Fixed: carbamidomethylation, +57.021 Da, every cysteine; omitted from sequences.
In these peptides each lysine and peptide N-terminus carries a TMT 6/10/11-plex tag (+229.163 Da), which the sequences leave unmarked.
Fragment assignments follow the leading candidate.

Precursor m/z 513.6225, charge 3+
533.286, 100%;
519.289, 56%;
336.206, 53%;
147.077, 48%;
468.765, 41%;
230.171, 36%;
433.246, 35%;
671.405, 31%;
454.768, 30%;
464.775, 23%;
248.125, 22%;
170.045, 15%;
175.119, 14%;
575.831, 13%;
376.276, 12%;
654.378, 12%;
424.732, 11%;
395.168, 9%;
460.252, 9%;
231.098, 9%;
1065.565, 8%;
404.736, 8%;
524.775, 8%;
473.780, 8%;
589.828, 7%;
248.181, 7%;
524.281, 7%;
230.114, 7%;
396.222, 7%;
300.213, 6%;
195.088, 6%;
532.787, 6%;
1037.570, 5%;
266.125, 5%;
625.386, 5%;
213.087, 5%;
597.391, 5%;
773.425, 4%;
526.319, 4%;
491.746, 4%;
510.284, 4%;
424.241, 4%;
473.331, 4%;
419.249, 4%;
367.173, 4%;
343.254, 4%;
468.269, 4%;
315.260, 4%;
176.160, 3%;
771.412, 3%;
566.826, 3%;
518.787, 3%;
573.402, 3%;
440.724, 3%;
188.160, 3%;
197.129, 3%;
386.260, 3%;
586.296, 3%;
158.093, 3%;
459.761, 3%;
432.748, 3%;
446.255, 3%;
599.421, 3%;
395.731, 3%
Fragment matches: 533.29 = b8^2, 336.21 = b4^2, 147.08 = y1, 468.77 = b7^2, 230.17 = whole tag, 433.25 = b6^2, 671.41 = b4, 248.13 = y2, 654.38 = b4-17, 424.73 = b6-17^2, 395.17 = internal HGAE, 460.25 = b7-17^2, 231.10 = y2-17, 1065.57 = b8, 404.74 = b5^2, 524.78 = b8-17^2, 589.83 = b9^2, 524.28 = b8-18^2, 230.11 = y2-18, 396.22 = b5-17^2, 195.09 = internal HG, 1037.57 = a8, 266.13 = internal HGA, 424.24 = b6-18^2, 459.76 = b7-18^2, 395.73 = b5-18^2
Matches:
- ARVDHGAEIITQ 0.99
Mods: only the fixed ones | Calculated mass: 1537.8415 Da | Precursor mass error: +2.7 ppm | Intensity explained: 63% | Cleavages seen: 8 of 11 | From protein: Microtubule-associated protein 2 (Map2, P20357) | Location: 1771-1782 | Measured neutral mass: 1537.846 Da | Specificity: one end was not made by the enzyme | Residues the ladder does not order: A1-D4

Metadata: The specimen is from Mus musculus. Sample details: material: cultured cortical neurons; time: 14-15 days in vitro; medium: Basal Medium Eagle with B-27, FBS, glucose, L-glutamine; extract: phosphopeptide enrichment; mixed conditions: control vector (channels 126-128C) and Slk knockdown shRNA (channels 129N-131). The protein sample was treated with trypsin for digestion. Mass spectrometer Q Exactive, fragmentation HCD.